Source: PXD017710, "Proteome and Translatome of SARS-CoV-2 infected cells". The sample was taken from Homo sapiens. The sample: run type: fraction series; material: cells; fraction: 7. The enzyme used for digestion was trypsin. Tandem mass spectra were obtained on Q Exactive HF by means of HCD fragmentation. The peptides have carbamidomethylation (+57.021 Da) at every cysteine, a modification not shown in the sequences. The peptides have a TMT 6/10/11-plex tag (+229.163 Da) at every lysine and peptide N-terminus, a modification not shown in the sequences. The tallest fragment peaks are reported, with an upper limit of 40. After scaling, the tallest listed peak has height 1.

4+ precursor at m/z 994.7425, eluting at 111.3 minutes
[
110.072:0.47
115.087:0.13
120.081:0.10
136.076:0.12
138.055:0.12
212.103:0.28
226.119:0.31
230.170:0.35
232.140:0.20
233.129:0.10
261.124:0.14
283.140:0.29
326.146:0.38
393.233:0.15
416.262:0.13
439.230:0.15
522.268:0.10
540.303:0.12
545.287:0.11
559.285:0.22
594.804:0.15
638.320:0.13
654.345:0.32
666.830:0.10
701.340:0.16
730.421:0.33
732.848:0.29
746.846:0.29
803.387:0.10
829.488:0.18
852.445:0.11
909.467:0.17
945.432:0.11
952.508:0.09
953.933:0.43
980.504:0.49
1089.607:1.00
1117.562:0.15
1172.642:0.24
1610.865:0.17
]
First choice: YFNPTGAHASGCIGEDPQGIPNNLM[Oxidation]PYVSQVAIGR (confidence 0.99)
Mods: oxidation on M25
Molecular formula: C171[13C]4H268N47[15N]O54S2
Calculated mass: 3974.9246 Da
Matched intensity: 89%
Bond coverage: 18 of 34
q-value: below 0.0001
From protein: UDP-glucose 4-epimerase (GALE, Q14376)
Residues: 185-219
Neutral mass: 3974.941 Da
Identified fragments: 110.072 immonium H, 120.081 immonium F, 136.076 immonium Y, 212.103 internal NP, 226.119 internal PQ, 230.170 intact tag, 232.140 y2, 233.129 internal PY-28, 261.124 internal PY, 283.140 internal PQG, 326.146 internal PNN, 393.233 b1, 416.262 y4, 439.230 internal IPNN, 540.303 b2, 559.285 b8^2, 594.804 b9^2, 638.320 b10^2, 654.345 b3, 666.830 b11^2, 730.421 y7, 746.846 b12^2, 803.387 b13^2, 829.488 y8, 852.445 b5, 909.467 b6, 952.508 a7, 953.933 b16^2, 980.504 b7, 1089.607 y10, 1117.562 b8, 1172.642 y11-64, 1610.865 y15-64